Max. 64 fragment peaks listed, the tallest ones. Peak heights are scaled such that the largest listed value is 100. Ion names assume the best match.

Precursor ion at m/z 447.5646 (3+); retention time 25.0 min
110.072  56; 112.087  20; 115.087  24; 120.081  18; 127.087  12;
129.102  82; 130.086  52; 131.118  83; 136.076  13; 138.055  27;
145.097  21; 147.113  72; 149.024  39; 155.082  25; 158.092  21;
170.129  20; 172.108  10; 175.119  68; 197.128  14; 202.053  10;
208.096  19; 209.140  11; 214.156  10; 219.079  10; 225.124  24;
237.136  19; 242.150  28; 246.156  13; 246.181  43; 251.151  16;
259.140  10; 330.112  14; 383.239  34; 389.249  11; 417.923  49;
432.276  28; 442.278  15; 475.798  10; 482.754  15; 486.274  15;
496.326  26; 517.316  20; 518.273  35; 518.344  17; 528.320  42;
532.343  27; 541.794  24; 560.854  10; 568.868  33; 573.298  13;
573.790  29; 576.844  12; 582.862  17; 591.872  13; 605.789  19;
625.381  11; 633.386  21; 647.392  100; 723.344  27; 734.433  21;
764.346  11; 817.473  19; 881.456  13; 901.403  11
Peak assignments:
mz,ion
147.113,y(1) +K
246.181,y(2) +V
383.239,y(3) +H
496.326,y(4) +L
633.386,y(5) +H
734.433,y(6) +T
881.456,y(7) +M(ox)
242.150,b(2) +LQ
129.102,y(1)-H2O
130.086,y(1)-NH3
817.473,y(7)-CH4SO
605.789,y(10)-NH3(2+)
225.124,b(2)-NH3
214.156,a(2)
110.072,imm. H
Candidates, best first:
  LQAM(ox)M(ox)THLHVK (99%)
Precursor mass error: -1.6 ppm | Share of listed intensity explained: 31% | Backbone bonds with an ion: 8 of 10 | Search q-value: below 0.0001 | Stretches of unproven order: L1-Q2, A3-M4

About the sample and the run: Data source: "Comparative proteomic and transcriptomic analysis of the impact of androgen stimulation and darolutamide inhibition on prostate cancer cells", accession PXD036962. Taxonomy: Homo sapiens. Sample conditions: strain: VCaP; material: prostate cancer cell line. The peptides come from proteins digested with trypsin. Run on Q Exactive Plus, fragmented with HCD.